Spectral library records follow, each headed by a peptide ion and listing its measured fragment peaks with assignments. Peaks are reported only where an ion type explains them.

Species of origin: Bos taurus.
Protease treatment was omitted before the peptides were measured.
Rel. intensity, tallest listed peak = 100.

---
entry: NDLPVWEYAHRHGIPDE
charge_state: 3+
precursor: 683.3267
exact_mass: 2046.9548
moz: [1705.801, 1818.885, 1509.676, 230.076, 1933.909, 343.160, 360.139, 1608.749, 1687.798, 1194.560, 202.082, 960.461, 1031.496, 823.398, 1323.604, 667.303, 326.133]
rel_int: [100.00, 17.96, 13.53, 11.92, 8.22, 8.04, 6.26, 5.76, 3.27, 3.13, 2.42, 2.18, 1.75, 1.71, 1.41, 1.35, 1.32]
annotation: ["y14", "y15", "y12", "b2", "y16", "b3", "y3", "y13", "y14-H2O", "y10", "a2", "y8", "y9", "y7", "y11", "y6", "b3-NH3"]
Assignment confidence: confident

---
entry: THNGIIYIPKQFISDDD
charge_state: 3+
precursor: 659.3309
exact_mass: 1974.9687
moz: [1064.486, 799.407, 912.490, 636.344, 614.364, 249.071, 136.075, 523.261, 1412.764, 1046.478, 771.412, 1727.899, 239.113, 134.044, 231.060, 701.397, 451.129, 318.092, 203.066, 501.281, 1265.695, 120.080, 226.154, 495.265, 433.118, 364.097, 781.397, 1384.765, 346.086, 895.466, 354.212, 782.388, 608.352, 400.207, 523.741, 110.071, 763.427, 410.176, 967.433, 175.071, 277.153, 431.175, 276.134]
rel_int: [100.00, 80.32, 58.35, 46.92, 33.74, 27.00, 23.83, 21.19, 19.37, 17.93, 15.97, 14.60, 12.55, 11.85, 10.64, 9.69, 9.65, 9.21, 8.13, 8.06, 7.61, 5.47, 5.40, 5.20, 4.92, 4.74, 4.53, 4.30, 3.63, 3.37, 3.23, 3.18, 2.81, 2.73, 2.63, 2.56, 2.47, 2.31, 2.25, 2.19, 2.13, 2.00, 2.00]
annotation: ["y9", "b7", "b8", "b6", "int(PKQFI)", "y2", "imm. Y", "b5", "b12", "y9-H2O", "a7", "b15", "b2", "y1", "y2-H2O", "int(PKQFIS)", "y4", "int(SDD)", "int(SD)", "int(PKQF)", "b11", "imm. F", "int(PK)", "a5", "y4-H2O", "y3", "b7-H2O", "a12", "y3-H2O", "b8-NH3", "int(PKQ)", "b7-NH3", "a6", "b7^2+", "y9-H2O^2+", "imm. H", "b13^2+", "b4", "y8", "int(SD-CO)", "int(IY)", "int(ISDD)", "int(QF)"]
Assignment confidence: confident

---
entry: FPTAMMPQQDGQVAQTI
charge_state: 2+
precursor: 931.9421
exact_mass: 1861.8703
moz: [1431.642, 679.292, 1332.568, 1502.668, 654.281, 1147.486, 233.149, 548.251, 343.196, 120.080, 904.404, 1032.458, 1166.576, 1731.781, 200.102, 469.201, 212.102, 132.101, 414.233, 361.207, 1204.507, 101.070, 532.223, 651.296, 301.149, 301.112, 417.211, 215.137, 661.280, 354.176, 186.086, 230.113, 283.140, 270.143, 344.179, 401.184, 171.112, 226.118, 526.224, 252.131, 432.244, 346.175]
rel_int: [100.00, 84.42, 62.84, 40.04, 31.76, 31.20, 27.25, 26.20, 23.88, 22.12, 21.26, 21.24, 21.24, 18.40, 17.81, 15.52, 14.99, 12.78, 12.30, 11.83, 11.47, 11.04, 10.54, 10.09, 9.98, 8.67, 8.34, 7.98, 7.86, 6.91, 6.87, 6.77, 6.52, 6.44, 6.31, 6.27, 5.88, 5.60, 5.33, 4.94, 4.93, 4.79]
annotation: ["b13", "b6", "b12", "b14", "int(PQQDGQ)", "b10", "y2", "b5", "y3-H2O", "imm. F", "b8", "b9", "y11-H2O", "b16", "int(AQ)", "int(PQQD)", "int(QT-H2O)", "y1", "y4-H2O", "y3", "b11", "imm. Q", "int(PTAMM)", "a6", "int(AQT)", "int(QDG)", "b4", "y2-H2O", "b6-H2O", "int(PQQ)", "int(GQ)", "int(QT)", "int(AQT-H2O)", "int(PTA)", "y3-NH3", "int(PTAM)", "int(VA)", "int(PQ)", "int(PQQDG)", "int(PTA-H2O)", "y4", "b3"]
Assignment confidence: probable

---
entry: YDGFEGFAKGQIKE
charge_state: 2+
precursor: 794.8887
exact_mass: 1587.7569
moz: [1588.759, 1310.665, 1313.612, 977.539, 1106.580, 1200.528, 1425.692, 276.154, 336.118, 455.191, 773.453, 1441.701, 574.318, 702.408, 136.075, 279.097, 1253.648, 920.515, 612.232, 959.529, 483.184, 887.355]
rel_int: [100.00, 15.94, 10.86, 10.33, 8.73, 6.65, 6.43, 5.30, 3.86, 3.13, 2.98, 2.64, 2.38, 2.34, 1.87, 1.81, 1.58, 1.54, 1.43, 1.19, 1.08, 1.04]
annotation: ["parent", "y12", "b12", "y9", "y10", "b11", "y13", "y2", "b3", "a4", "y7", "b13", "y5", "y6", "imm. Y", "b2", "y11", "y8", "b5", "y9-H2O", "b4", "b8"]
Assignment confidence: confident